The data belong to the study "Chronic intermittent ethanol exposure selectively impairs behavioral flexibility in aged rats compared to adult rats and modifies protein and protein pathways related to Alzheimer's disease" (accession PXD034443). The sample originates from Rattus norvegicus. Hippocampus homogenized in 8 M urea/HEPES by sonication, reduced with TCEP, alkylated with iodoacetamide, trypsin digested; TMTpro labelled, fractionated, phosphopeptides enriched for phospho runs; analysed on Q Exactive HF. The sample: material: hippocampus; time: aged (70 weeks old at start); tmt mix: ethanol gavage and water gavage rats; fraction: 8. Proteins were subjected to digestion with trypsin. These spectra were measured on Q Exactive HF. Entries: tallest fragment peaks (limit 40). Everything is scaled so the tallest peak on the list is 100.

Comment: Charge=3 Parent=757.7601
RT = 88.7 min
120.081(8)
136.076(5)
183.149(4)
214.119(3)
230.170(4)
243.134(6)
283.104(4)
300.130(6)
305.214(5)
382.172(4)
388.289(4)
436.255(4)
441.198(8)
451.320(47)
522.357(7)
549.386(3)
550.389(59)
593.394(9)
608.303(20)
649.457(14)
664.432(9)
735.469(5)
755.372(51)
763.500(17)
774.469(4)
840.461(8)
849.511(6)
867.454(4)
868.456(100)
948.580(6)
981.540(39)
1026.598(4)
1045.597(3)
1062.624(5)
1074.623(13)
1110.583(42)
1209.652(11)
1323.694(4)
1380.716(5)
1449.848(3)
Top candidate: (+304.21)-MGDFLIEVNGQNVVK(+304.21) (prob. 0.99)
Modified residues: a TMTpro tag on the N-terminus and a TMTpro tag on K15 | Formula: C89[13C]14H169N21[15N]4O29S | Monoisotopic mass: 2270.2590 Da | Precursor mass error: -0.2 ppm | Explained intensity: 82% | Protein: SH3 and multiple ankyrin repeat domains protein 1 (Shank1, Q9WV48) | Species: Rattus norvegicus | Observed mass: 2270.258 Da | Residues the ladder does not order: G2-D3
Interpreted peaks:
120.081,imm(F)
214.119,int VN
243.134,int IE
300.130,int NGQ
305.214,cleaved tag
436.255,b1
451.320,y1
550.389,y2
608.303,b3
649.457,y3
755.372,b4
763.500,y4
840.461,a5
868.456,b5
948.580,y6
981.540,b6
1045.597,y7-NH3
1062.624,y7
1110.583,b7
1209.652,b8
1323.694,b9
1380.716,b10